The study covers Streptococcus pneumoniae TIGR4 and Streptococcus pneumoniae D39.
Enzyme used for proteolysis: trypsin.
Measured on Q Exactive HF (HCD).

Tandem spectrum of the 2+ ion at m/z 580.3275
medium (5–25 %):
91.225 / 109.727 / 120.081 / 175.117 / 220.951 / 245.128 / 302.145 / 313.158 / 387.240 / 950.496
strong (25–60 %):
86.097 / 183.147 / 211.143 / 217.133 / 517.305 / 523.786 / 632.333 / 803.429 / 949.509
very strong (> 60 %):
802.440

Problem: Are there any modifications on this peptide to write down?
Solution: Negative.

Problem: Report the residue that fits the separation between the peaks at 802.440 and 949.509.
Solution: The distance between the peaks is 147.069, which fits the residue mass of phenylalanine (F), 147.068.

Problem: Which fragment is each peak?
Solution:
y1 +R: 175.117
y5: 517.305
y6 +D: 632.333
y8 +GI: 802.440
y9 +F: 949.509
y10²⁺ +P: 523.786
b2 +LP: 211.143
a2: 183.147
int. PF-CO: 217.133
int. PF: 245.128
immonium L/I: 86.097
immonium F: 120.081

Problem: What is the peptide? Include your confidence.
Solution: {"LPFGIDSIAAR": "99%"}

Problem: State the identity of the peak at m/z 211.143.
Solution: The signal at m/z 211.143 is annotated b2: the first 2 residues (LP), charge 1+.

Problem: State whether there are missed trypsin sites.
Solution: No.

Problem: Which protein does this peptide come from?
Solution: Hypersensitive-induced reaction protein 4 (SPD_1984, A0A0H2ZQC2, Streptococcus pneumoniae), residues 53 to 63.